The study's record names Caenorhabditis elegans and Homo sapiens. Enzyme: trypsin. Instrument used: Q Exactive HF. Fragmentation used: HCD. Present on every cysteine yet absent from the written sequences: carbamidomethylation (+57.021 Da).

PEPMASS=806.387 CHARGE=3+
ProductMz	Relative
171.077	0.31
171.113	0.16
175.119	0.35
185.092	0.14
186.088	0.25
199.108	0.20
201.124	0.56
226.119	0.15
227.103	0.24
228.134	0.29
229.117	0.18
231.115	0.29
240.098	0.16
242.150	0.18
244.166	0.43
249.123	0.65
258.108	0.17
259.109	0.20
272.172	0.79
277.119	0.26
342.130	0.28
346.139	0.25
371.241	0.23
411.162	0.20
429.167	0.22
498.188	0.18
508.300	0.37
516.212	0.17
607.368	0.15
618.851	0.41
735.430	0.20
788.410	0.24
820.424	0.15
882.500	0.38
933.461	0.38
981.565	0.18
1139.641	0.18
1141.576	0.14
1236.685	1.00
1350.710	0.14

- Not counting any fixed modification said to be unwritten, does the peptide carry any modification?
  None to report.

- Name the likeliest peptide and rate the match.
  EFSTSPEDSSNPGTVFQVHVPR
Probability correct: 99%
Next best: none

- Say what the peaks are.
  y1 175.119 | y2 272.172 | y3 371.241 | y4 508.300 | y5 607.368 | y6 735.430 | y7 882.500 | y8 981.565 | y10 1139.641 | y11 1236.685 | y11++ 618.851 | y17++ 933.461 | b2 277.119 | b2-H2O 259.109 | b3-H2O 346.139 | a2 249.123 | internal-SP 185.092 | internal-PE-CO 199.108 | internal-TV 201.124 | internal-PE 227.103 | internal-QV 228.134 | internal-PED 342.130